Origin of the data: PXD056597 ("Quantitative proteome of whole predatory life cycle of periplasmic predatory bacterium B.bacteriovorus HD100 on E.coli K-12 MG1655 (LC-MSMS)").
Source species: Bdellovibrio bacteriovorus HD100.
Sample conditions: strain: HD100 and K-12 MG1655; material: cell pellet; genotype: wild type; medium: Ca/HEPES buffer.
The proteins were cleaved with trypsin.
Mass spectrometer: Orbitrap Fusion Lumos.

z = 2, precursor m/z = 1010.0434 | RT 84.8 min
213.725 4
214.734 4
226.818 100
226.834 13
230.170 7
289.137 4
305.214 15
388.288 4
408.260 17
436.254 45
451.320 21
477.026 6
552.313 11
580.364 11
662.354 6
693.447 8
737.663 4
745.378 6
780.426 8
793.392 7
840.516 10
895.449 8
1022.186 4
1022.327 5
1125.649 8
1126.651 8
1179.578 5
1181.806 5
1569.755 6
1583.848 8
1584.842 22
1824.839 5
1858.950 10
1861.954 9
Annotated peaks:
- 451.320: y1 +K[+304.2071]
- 580.364: y2 +E
- 693.447: y3 +L
- 840.516: y4 +F
- 1125.649: y7 +GVE
- 1583.848: y11
- 436.254: b1 +[+304.2071]-M
- 662.354: b3 +PE
- 793.392: b4 +M
- 1179.578: b8
- 408.260: a1
- 305.214: tag ion
- 1126.651: y7 isotope
First choice: [+304.2071]-MPEMTGVEFLEK[+304.2071] 99%
Precursor mass error: +0.4 ppm
Bonds covered: 8 of 11
Taxon: Bdellovibrio bacteriovorus